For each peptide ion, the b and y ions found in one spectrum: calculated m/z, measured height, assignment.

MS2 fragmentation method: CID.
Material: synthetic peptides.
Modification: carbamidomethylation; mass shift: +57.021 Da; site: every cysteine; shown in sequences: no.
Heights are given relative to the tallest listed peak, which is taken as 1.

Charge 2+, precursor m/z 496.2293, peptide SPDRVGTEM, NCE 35
150.058 = 0.180 = y1+,
185.092 = 0.120 = b2+,
228.614 = 0.020 = b4++,
278.148 = 0.030 = b5++,
279.101 = 0.180 = y2+,
300.119 = 0.090 = b3+,
306.659 = 0.010 = b6++,
357.182 = 0.060 = b7++,
380.149 = 0.130 = y3+,
404.187 = 0.240 = y7++,
421.704 = 1.000 = b8++,
437.170 = 0.180 = y4+,
452.713 = 0.970 = y8++,
456.220 = 0.410 = b4+,
536.238 = 0.240 = y5+,
555.289 = 0.650 = b5+,
612.310 = 0.340 = b6+,
692.340 = 0.140 = y6+,
713.358 = 0.650 = b7+,
807.367 = 0.350 = y7+,
842.400 = 0.900 = b8+,
904.419 = 0.020 = y8+

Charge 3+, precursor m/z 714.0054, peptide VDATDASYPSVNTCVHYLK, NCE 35
215.103 = 0.040 = b2+,
286.140 = 0.050 = b3+,
387.187 = 0.040 = b4+,
423.260 = 0.020 = y3+,
502.214 = 0.060 = b5+,
517.758 = 0.010 = y8++,
560.319 = 0.020 = y4+,
573.251 = 0.060 = b6+,
659.388 = 0.420 = y5+,
660.284 = 0.080 = b7+,
740.866 = 0.310 = y12++,
784.382 = 0.700 = y13++,
819.901 = 0.600 = y14++,
823.347 = 0.040 = b8+,
877.414 = 1.000 = y15++,
920.466 = 0.040 = y7+,
927.938 = 0.620 = y16++,
963.457 = 0.940 = y17++,
997.452 = 0.010 = b18++,
1020.970 = 0.300 = y18++,
1034.509 = 0.030 = y8+,
1317.662 = 0.050 = y11+

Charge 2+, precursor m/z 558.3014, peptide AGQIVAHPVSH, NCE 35
243.109 = 0.050 = y2+,
257.124 = 0.170 = b3+,
324.167 = 0.030 = y6++,
342.177 = 0.110 = y3+,
370.208 = 0.140 = b4+,
373.701 = 0.030 = y7++,
387.716 = 0.020 = b8++,
430.243 = 0.110 = y8++,
437.251 = 0.020 = b9++,
439.230 = 0.280 = y4+,
469.277 = 0.240 = b5+,
480.767 = 0.070 = b10++,
494.272 = 0.240 = y9++,
522.783 = 0.170 = y10++,
540.314 = 1.000 = b6+,
576.289 = 0.170 = y5+,
647.326 = 0.470 = y6+,
677.373 = 0.290 = b7+,
746.394 = 0.470 = y7+,
774.426 = 0.020 = b8+,
859.478 = 0.210 = y8+,
873.494 = 0.120 = b9+,
960.526 = 0.100 = b10+,
987.537 = 0.020 = y9+

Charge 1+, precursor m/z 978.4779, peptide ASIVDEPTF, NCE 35
364.187 = 0.530 = y3+,
371.229 = 0.050 = b4+,
486.256 = 0.070 = b5+,
493.229 = 0.120 = y4+,
608.256 = 0.180 = y5+,
615.298 = 1.000 = b6+,
707.325 = 0.140 = y6+,
712.351 = 0.060 = b7+,
813.399 = 0.470 = b8+,
820.409 = 0.160 = y7+

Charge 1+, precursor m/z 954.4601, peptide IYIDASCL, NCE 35
277.155 = 0.070 = b2+,
292.133 = 0.100 = y2+,
379.165 = 0.130 = y3+,
390.239 = 0.050 = b3+,
450.202 = 0.130 = y4+,
505.266 = 0.170 = b4+,
565.229 = 0.480 = y5+,
576.303 = 0.360 = b5+,
663.335 = 0.410 = b6+,
678.313 = 0.600 = y6+,
823.365 = 1.000 = b7+,
841.376 = 0.160 = y7+

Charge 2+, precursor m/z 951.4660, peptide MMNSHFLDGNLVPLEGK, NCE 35
333.177 = 0.040 = y3+,
446.261 = 0.020 = y4+,
543.314 = 0.960 = y5+,
601.222 = 0.040 = b5+,
642.382 = 0.090 = y6+,
719.888 = 0.050 = y13++,
748.291 = 0.110 = b6+,
755.466 = 0.030 = y7+,
763.404 = 0.020 = y14++,
820.426 = 0.060 = y15++,
861.375 = 0.090 = b7+,
869.509 = 0.020 = y8+,
885.946 = 0.030 = y16++,
926.531 = 0.230 = y9+,
976.402 = 0.210 = b8+,
1033.423 = 0.020 = b9+,
1041.557 = 0.110 = y10+,
1147.466 = 0.040 = b10+,
1154.642 = 0.120 = y11+,
1260.550 = 0.140 = b11+,
1301.710 = 0.100 = y12+,
1359.618 = 1.000 = b12+,
1438.769 = 0.030 = y13+,
1569.755 = 0.030 = b14+,
1698.798 = 0.050 = b15+

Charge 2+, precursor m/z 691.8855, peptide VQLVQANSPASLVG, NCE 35
228.134 = 0.091 = b2+,
288.192 = 0.091 = y3+,
341.218 = 0.364 = b3+,
375.224 = 0.091 = y4+,
440.287 = 0.637 = b4+,
543.314 = 0.728 = y6+,
568.345 = 0.728 = b5+,
630.346 = 1.000 = y7+,
639.382 = 0.364 = b6+,
744.389 = 0.273 = y8+,
753.425 = 0.819 = b7+,
815.426 = 1.000 = y9+,
840.457 = 0.546 = b8+,
943.484 = 0.909 = y10+,
1008.547 = 0.273 = b10+,
1042.553 = 0.182 = y11+,
1095.579 = 0.273 = b11+,
1208.663 = 0.546 = b12+

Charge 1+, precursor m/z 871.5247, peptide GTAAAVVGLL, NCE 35
372.188 = 0.010 = b5+,
401.276 = 0.010 = y4+,
471.256 = 0.120 = b6+,
500.344 = 0.020 = y5+,
570.325 = 0.200 = b7+,
627.346 = 0.110 = b8+,
642.419 = 0.010 = y7+,
740.430 = 1.000 = b9+

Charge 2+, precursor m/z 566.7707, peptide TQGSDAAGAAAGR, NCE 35
175.119 = 0.027 = y1+,
230.114 = 0.240 = b2+,
232.140 = 0.067 = y2+,
287.135 = 0.040 = b3+,
303.178 = 0.133 = y3+,
322.677 = 0.027 = y8++,
374.167 = 0.213 = b4+,
423.707 = 0.027 = y10++,
445.252 = 0.173 = y5+,
452.218 = 0.040 = y11++,
489.194 = 0.200 = b5+,
502.273 = 0.400 = y6+,
516.247 = 0.093 = y12++,
560.231 = 0.507 = b6+,
573.310 = 0.200 = y7+,
631.268 = 0.107 = b7+,
644.347 = 0.293 = y8+,
688.290 = 0.027 = b8+,
759.327 = 0.227 = b9+,
830.364 = 0.053 = b10+,
846.406 = 0.093 = y10+,
901.401 = 0.040 = b11+,
903.428 = 1.000 = y11+,
958.422 = 0.027 = b12+

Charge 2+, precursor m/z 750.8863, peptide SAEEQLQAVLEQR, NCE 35
288.119 = 0.055 = b3+,
303.178 = 0.137 = y2+,
417.162 = 0.068 = b4+,
422.238 = 0.014 = y7++,
432.220 = 0.466 = y3+,
542.809 = 0.027 = y9++,
545.220 = 1.000 = b5+,
607.330 = 0.082 = y10++,
644.373 = 0.301 = y5+,
658.304 = 0.247 = b6+,
671.852 = 0.110 = y11++,
707.370 = 0.123 = y12++,
715.410 = 0.411 = y6+,
786.363 = 0.123 = b7+,
843.468 = 0.397 = y7+,
857.400 = 0.164 = b8+,
956.468 = 0.726 = b9+,
1069.552 = 0.356 = b10+,
1084.611 = 0.096 = y9+,
1198.595 = 0.137 = b11+,
1213.654 = 0.082 = y10+,
1326.654 = 0.123 = b12+

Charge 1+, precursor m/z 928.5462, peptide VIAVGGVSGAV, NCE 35
489.267 = 0.020 = y6+,
497.308 = 0.100 = b6+,
546.288 = 0.110 = y7+,
596.377 = 0.270 = b7+,
645.357 = 0.110 = y8+,
683.409 = 0.110 = b8+,
716.394 = 0.110 = y9+,
740.430 = 0.140 = b9+,
811.467 = 1.000 = b10+,
829.478 = 0.030 = y10+

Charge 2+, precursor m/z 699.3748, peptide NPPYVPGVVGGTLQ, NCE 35
260.160 = 0.016 = y2+,
472.219 = 0.180 = b4+,
475.251 = 0.066 = y5+,
571.287 = 1.000 = b5+,
574.320 = 0.131 = y6+,
668.340 = 0.098 = b6+,
673.388 = 0.082 = y7+,
824.430 = 0.262 = b8+,
827.462 = 0.656 = y9+,
923.499 = 0.312 = b9+,
926.531 = 0.148 = y10+,
980.520 = 0.049 = b10+,
1138.589 = 0.066 = b12+,
1251.673 = 0.148 = b13+